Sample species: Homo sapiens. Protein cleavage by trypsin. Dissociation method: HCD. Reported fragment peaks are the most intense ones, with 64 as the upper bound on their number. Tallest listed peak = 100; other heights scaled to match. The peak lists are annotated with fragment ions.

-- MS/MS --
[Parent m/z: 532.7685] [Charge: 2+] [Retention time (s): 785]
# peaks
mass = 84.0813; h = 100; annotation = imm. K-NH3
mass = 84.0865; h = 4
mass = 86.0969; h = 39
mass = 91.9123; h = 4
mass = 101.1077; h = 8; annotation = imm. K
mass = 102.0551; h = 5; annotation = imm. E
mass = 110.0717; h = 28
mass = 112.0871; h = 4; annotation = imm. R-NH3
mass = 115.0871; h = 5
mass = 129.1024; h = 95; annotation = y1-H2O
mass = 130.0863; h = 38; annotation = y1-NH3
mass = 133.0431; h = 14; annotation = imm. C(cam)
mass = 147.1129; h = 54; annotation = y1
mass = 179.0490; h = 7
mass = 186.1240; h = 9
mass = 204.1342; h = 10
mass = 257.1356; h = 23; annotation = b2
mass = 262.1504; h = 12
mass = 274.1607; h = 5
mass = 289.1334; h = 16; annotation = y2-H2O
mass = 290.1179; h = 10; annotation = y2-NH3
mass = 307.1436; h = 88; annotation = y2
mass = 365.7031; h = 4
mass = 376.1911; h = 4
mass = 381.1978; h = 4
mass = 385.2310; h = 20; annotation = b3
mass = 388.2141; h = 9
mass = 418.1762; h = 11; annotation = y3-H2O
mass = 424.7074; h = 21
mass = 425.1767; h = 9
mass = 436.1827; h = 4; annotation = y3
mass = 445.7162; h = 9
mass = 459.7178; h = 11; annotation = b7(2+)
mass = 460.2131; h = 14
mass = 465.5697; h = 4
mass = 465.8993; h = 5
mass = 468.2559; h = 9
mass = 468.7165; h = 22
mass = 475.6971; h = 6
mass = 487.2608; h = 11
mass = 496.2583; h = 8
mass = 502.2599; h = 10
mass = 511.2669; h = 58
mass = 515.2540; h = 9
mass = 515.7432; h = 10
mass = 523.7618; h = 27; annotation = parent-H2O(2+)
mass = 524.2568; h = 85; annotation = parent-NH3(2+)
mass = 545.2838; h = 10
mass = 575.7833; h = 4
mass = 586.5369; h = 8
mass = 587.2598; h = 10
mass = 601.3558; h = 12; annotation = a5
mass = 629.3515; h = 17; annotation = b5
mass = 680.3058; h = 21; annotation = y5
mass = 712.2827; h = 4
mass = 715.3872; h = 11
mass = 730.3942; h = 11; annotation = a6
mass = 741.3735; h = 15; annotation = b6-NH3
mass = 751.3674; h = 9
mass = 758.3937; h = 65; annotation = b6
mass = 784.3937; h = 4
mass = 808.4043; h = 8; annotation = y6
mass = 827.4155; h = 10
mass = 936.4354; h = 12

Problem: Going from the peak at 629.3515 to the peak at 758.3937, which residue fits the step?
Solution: The two peaks differ by 129.0422; this matches glutamate (E), residue mass 129.0426.

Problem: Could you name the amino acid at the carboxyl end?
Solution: K, lysine.

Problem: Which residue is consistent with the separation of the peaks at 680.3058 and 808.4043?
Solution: A difference of 128.0985 is observed; it matches lysine (K), residue mass 128.0950.

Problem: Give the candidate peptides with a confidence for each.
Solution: (carb)-GRKPFEC(cam)K
ID confidence: 99%

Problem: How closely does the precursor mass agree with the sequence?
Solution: The calculated value is m/z 532.7689, and the resulting error is -0.8 ppm.